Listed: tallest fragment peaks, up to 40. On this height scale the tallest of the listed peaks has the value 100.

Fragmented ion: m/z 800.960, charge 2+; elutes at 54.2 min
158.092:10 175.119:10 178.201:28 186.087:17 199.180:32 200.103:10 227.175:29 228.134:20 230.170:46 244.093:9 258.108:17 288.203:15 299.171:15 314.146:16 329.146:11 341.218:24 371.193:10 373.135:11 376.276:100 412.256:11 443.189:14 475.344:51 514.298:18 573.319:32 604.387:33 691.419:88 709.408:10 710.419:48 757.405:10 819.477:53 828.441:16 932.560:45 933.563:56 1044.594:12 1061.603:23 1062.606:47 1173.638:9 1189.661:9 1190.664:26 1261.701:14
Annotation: y1+ +K(tmt) (376.276), y2+ +V (475.344), y3+ +E (604.387), y4+ +S (691.419), y5+ +Q (819.477), y6+ +L (932.560), y7+ +E (1061.603), y8+ +Q (1189.661), b2+ +IL (227.175), b3+ +N (341.218), b4+ +A (412.256), a2+ (199.180), internal-NA-CO (158.092), internal-NA (186.087), internal-AQ (200.103), internal-LN (228.134), internal-QE (258.108), internal-LNA (299.171), internal-NAQ (314.146), internal-AQE (329.146), internal-QEL (371.193), internal-NAQE (443.189), intact tag (230.170)
ID: ILNAQELQSEVK(tmt)
How sure: 99%
Modifications: a TMT 6/10/11-plex tag on K12
Chemical formula: C67[13C]4H122N17[15N]O23
Share of listed intensity explained: 65%
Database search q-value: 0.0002
Protein match: Tryptophan 2,3-dioxygenase (Tdo2, P48776)
Location: 51-62
Taxon: Mus musculus

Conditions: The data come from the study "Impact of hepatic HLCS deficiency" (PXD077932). The sample derives from Mus musculus. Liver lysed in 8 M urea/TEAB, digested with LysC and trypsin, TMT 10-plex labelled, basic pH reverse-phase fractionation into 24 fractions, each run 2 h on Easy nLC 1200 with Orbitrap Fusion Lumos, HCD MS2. Recorded for this sample: run type: fraction series; material: liver; genotype: Hlcs floxed; time: 24 h fasted; tmt mix: eGFP-injected control and iCre-injected Hlcs liver knockout; fraction: 18. Protease: trypsin. Precursors were fragmented using HCD; instrument: Orbitrap Fusion Lumos.